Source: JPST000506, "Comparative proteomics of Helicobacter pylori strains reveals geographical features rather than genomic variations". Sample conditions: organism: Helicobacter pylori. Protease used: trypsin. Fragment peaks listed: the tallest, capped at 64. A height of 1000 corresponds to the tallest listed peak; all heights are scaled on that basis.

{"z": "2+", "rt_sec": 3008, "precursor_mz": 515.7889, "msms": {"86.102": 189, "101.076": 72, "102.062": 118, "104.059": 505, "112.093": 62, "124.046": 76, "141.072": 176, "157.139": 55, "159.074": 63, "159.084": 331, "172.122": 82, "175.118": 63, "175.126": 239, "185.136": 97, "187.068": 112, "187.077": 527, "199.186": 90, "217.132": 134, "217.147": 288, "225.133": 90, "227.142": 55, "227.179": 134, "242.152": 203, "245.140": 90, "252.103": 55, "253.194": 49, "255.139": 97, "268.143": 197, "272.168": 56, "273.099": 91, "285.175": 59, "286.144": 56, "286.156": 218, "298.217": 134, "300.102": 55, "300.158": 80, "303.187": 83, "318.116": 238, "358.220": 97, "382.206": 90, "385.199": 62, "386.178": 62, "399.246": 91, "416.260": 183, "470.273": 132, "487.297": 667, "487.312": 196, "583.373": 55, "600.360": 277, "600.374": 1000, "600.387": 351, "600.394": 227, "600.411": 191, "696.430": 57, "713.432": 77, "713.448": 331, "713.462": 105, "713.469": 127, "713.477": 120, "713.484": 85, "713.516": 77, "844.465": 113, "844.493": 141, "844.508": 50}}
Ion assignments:
y1 175.118
y2 303.187
y3 416.260
y4 487.297
y5 600.387
y6 713.469
y7 844.508
b2 187.068
b3 318.116
y2-NH3 286.156
y3-NH3 399.246
y4-NH3 470.273
y5-NH3 583.373
y6-NH3 696.430
b3-H2O 300.102
a2 159.074
int LLA 298.217
int MLL 358.220
Assignment: GEMLLALQR (prob. 99%)
Modified residues: none
Molecular formula: C44H79N13O13S
Error: -0.8 ppm
Bond coverage: 7 of 8